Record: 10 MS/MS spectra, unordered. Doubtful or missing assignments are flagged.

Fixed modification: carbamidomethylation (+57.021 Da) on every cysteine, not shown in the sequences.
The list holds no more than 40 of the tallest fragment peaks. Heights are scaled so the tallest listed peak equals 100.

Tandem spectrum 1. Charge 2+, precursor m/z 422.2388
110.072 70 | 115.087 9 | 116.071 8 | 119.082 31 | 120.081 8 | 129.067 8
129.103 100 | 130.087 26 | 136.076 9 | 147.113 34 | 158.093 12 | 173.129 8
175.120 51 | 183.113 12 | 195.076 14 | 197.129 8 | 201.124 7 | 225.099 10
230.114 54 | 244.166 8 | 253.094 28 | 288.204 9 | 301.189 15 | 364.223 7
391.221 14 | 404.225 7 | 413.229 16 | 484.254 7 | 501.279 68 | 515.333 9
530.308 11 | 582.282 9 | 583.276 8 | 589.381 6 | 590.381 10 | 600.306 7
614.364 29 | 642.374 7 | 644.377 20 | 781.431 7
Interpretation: KEREGPK, 0.55; else TQIPTQR, 0.15; else EERKGPK, 0.10
Matched peaks (top candidate): 129.10 y1-H2O, 130.09 y1-NH3, 147.11 y1, 244.17 y2, 301.19 y3, 413.23 p-H2O++, 583.28 b5-NH3, 600.31 b5

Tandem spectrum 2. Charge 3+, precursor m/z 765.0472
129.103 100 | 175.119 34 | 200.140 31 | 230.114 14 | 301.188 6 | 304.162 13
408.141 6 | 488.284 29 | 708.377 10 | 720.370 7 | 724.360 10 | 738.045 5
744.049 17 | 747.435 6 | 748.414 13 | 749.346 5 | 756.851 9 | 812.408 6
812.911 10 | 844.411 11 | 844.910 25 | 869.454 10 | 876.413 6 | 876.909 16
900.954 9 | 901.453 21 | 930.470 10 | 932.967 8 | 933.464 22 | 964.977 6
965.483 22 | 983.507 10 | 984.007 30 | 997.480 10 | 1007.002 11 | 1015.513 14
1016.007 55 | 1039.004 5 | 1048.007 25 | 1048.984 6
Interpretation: AKTQINSQLRPM(+15.99)M(+15.99)SELEER, 0.90
Matched peaks: 175.12 y1, 200.14 b2, 301.19 b3, 304.16 y2, 844.41 y14-CH4SO++, 876.41 y14++

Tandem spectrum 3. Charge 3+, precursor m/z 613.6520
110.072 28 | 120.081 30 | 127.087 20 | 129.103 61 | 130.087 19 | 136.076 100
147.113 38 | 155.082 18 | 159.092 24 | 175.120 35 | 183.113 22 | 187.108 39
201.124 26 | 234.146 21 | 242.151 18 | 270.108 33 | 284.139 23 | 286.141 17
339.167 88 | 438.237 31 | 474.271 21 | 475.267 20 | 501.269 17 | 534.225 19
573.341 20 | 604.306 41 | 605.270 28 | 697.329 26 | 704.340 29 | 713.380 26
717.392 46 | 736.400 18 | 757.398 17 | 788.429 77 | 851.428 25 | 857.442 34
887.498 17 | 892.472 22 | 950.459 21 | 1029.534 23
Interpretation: GDIQPWLHSGSNSLLSK, 0.90
Matched peaks: 110.07 Imm-H, 129.10 y1-H2O, 130.09 y1-NH3, 147.11 y1, 159.09 Imm-W, 234.15 y2, 286.14 b3, 697.33 b6, 713.38 y13++, 788.43 y8-NH3, 892.47 y9, 1029.53 y10

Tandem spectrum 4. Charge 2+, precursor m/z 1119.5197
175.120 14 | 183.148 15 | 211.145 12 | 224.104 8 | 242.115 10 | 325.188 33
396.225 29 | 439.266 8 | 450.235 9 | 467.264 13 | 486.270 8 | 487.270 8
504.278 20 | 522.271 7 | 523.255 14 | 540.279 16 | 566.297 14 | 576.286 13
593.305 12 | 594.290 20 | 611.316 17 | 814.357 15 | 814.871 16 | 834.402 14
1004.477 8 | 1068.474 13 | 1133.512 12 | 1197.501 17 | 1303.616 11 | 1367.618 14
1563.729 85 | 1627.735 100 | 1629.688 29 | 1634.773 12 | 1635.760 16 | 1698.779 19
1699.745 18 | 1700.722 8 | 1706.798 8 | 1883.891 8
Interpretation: GSPLNAAPYGIESM(+15.99)SQDTEVR, 0.90
Matched peaks: 175.12 y1, 183.15 PL-CO internal, 211.15 PL internal, 224.10 b3-H2O, 242.12 b3, 325.19 PLN internal, 396.23 PLNA internal, 467.26 PLNAA internal, 486.27 y4-H2O, 504.28 y4, 522.27 b6-H2O, 523.26 b6-NH3, 540.28 b6, 593.31 b7-H2O, 594.29 b7-NH3, 611.32 b7, 814.36 y14++, 834.40 y7, 1068.47 y9, 1133.51 y10-CH4SO, 1197.50 y10, 1303.62 y12-CH4SO, 1367.62 y12, 1563.73 y14-CH4SO, 1627.74 y14, 1634.77 y15-CH4SO, 1698.78 y15

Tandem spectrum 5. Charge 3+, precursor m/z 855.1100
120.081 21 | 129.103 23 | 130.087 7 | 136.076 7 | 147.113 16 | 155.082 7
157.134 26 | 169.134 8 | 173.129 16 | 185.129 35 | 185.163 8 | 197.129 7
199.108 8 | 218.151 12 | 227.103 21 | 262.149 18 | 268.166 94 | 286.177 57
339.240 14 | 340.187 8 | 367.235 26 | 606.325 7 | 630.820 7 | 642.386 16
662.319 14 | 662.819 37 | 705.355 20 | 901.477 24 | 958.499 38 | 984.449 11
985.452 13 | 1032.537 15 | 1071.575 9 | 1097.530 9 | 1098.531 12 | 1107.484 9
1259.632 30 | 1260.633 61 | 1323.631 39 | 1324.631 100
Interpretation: VLM(+15.99)EKEFPGFLENQKDPLAVDK, 0.60
Matched peaks: 120.08 Imm-F, 129.10 y1-H2O, 130.09 y1-NH3, 147.11 y1, 185.16 a2, 642.39 y6

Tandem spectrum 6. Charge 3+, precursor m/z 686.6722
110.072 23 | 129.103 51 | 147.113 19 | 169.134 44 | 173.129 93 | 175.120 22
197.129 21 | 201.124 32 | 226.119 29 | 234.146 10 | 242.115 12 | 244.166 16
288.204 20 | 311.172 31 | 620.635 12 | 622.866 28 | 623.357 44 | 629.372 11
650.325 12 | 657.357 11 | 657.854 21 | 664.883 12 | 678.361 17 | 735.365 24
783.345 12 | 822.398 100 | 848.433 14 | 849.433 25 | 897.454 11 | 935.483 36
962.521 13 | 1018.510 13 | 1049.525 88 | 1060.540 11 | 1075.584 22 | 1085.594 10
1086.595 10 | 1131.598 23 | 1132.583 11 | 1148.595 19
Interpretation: SILAM(+15.99)HAQDPQM(+15.99)LDQLSK, 0.60
Matched peaks: 110.07 Imm-H, 129.10 y1-H2O, 147.11 y1, 173.13 a2, 201.12 b2, 234.15 y2, 783.35 b14-H2O++

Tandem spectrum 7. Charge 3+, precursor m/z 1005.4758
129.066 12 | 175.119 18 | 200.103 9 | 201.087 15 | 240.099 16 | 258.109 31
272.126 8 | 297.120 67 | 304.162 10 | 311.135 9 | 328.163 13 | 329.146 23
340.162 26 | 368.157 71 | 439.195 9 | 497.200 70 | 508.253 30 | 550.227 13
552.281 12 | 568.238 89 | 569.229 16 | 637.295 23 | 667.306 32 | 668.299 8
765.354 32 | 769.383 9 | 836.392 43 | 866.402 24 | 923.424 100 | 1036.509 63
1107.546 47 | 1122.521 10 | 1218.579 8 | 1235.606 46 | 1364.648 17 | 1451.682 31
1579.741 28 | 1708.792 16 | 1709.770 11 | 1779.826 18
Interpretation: (-17.03)-QQGAEAVQAQQLAEGASEQALSAQEGFER, 0.99
Matched peaks: 129.07 GA internal, 175.12 y1, 200.10 QA internal, 201.09 AE internal, 240.10 b2, 258.11 EQ internal, 272.13 AEA internal, 297.12 b3, 304.16 y2, 311.14 EQA-H2O internal, 328.16 QAQ internal, 329.15 EQA internal, 340.16 a4, 368.16 b4, 497.20 b5, 508.25 y4, 550.23 b6-H2O, 568.24 b6, 637.30 y5, 667.31 b7, 765.35 y6, 836.39 y7, 866.40 b9, 923.42 y8, 1036.51 y9, 1107.55 y10, 1122.52 b11, 1218.58 b12-NH3, 1235.61 b12, 1364.65 y12, 1451.68 y13, 1579.74 y15, 1708.79 y16, 1779.83 b18

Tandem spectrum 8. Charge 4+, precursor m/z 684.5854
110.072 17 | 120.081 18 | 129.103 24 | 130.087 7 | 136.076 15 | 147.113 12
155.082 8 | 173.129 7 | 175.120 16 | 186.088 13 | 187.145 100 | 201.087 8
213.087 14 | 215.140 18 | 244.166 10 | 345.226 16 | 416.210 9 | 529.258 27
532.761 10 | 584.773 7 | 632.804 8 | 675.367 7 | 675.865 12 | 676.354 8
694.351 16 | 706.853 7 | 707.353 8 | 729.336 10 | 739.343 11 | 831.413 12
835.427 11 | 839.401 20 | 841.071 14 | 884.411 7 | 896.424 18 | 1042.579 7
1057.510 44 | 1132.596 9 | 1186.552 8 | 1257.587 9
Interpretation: TLPNGRDALDGPAAEAEPEHSFDGLR, 0.90
Matched peaks: 110.07 Imm-H, 120.08 Imm-F, 155.08 GP internal, 175.12 y1, 187.15 a2, 201.09 AE internal, 215.14 b2, 345.23 y3, 416.21 y7++, 529.26 y9++, 584.77 y10-H2O++, 694.35 y6, 729.34 y13++, 831.41 y7, 841.07 y24+++, 1057.51 y9, 1186.55 y10, 1257.59 y11

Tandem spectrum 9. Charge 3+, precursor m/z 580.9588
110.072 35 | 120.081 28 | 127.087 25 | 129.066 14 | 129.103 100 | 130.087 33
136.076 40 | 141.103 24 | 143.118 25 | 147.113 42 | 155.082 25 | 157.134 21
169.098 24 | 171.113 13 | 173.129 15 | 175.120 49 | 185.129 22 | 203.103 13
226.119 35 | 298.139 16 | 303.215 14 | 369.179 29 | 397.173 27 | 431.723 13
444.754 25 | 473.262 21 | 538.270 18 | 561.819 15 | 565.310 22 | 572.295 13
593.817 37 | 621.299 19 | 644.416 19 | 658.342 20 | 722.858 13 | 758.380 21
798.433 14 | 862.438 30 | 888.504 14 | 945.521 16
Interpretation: AGPAEEGPSGPM(+15.99)EVLRK, 0.99
Matched peaks: 129.07 b2, 129.10 y1-H2O, 130.09 y1-NH3, 147.11 y1, 226.12 b3, 298.14 PAE internal, 303.22 y2, 444.75 y7++, 473.26 y8++, 538.27 y15+++, 561.82 y11-CH4SO++, 565.31 y10++, 593.82 y11++, 644.42 y5, 658.34 y12++, 722.86 y13++, 758.38 y14++, 888.50 y7, 945.52 y8

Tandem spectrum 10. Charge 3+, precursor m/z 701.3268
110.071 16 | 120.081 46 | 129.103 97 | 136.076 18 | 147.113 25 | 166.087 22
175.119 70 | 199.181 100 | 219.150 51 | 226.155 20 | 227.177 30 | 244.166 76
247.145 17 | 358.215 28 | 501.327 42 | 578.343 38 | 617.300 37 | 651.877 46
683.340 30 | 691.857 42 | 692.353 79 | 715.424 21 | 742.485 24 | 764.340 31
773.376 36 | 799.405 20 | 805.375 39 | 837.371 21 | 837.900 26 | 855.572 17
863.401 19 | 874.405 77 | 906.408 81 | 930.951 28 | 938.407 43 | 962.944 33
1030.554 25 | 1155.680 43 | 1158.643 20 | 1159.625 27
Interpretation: ILSDM(+15.99)RSQYEVM(+15.99)AEQNR, 0.90
Matched peaks: 136.08 Imm-Y, 175.12 y1, 199.18 a2, 227.18 b2, 617.30 y5, 764.34 y6, 799.41 y7-CH4SO, 805.38 y13-CH4SO++, 837.37 y13++, 863.40 y7, 906.41 y15-CH4SO++, 938.41 y15++

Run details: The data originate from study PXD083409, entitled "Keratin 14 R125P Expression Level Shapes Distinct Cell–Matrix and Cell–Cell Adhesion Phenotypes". Species of origin: Homo sapiens. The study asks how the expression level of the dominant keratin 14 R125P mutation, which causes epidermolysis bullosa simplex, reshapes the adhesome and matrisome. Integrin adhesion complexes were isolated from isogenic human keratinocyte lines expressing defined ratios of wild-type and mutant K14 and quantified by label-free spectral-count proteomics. Sample details: material: integrin adhesion complexes from keratinocytes; time: 72 h culture; extract: DTBP-crosslinked integrin adhesion complex isolation, in-gel trypsin digestion. Enzymatic digestion was performed using trypsin. Instrument = Q Exactive HF.